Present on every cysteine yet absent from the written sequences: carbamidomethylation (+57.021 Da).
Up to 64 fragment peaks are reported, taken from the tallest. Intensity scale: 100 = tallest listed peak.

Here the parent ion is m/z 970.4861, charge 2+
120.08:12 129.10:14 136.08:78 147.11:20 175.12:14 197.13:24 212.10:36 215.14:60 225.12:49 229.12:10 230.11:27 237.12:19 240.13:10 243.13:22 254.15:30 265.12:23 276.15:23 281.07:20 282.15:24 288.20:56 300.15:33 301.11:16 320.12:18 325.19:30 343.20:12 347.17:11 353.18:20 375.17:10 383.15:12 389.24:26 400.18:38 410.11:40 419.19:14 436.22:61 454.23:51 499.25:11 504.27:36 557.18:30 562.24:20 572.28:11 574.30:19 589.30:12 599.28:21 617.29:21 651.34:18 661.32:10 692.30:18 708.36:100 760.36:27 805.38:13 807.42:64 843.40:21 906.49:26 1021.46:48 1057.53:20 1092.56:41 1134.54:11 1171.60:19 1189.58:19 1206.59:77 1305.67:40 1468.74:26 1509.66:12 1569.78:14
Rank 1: ELGATYVNGEVVGFDLEK (confidence 0.99)
Modifications: none | Formula: C87H134N20O30 | Calculated mass: 1938.9575 Da | Error: +0.1 ppm | Explained intensity: 62% | Bond coverage: 15 of 17 | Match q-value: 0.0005 | Neutral mass: 1938.958 Da | Residues whose order the peaks leave open: E1-L2, G9-E10
Annotation:
- 708.36: y6
- 136.08: Y immonium
- 1206.59: y11
- 807.42: y7
- 215.14: a2
- 454.23: b5-H2O
- 225.12: b2-H2O
- 1092.56: y10
- 1305.67: y12
- 212.10: int. GAT-H2O
- 504.27: y4
- 300.15: b3
- 230.11: int. GAT
- 389.24: y3
- 1468.74: y13
- 906.49: y8
- 282.15: b3-H2O
- 276.15: y2
- 265.12: int. TY
- 243.13: b2
- 617.29: b6-H2O
- 353.18: b4-H2O
- 147.11: y1
- 237.12: int. TY-CO
- 1189.58: y11-NH3
- 651.34: y5
- 320.12: int. GFD
- 301.11: int. NGE
- 129.10: y1-H2O
- 1569.78: y14
- 419.19: int. VGFD
- 343.20: int. LGAT
- 120.08: F immonium
- 229.12: int. EV

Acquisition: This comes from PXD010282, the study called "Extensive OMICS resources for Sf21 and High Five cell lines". The study's record names Spodoptera frugiperda and Trichoplusia ni. Sample details: strain: Sf21; material: cells; extract: tryptic peptides, high pH reversed-phase prefractionated; method: MaxQuant Andromeda peak list, HCD FTMS. Digest: trypsin. Fragment peaks have been charge-reduced to 1+ wherever their charge could be determined.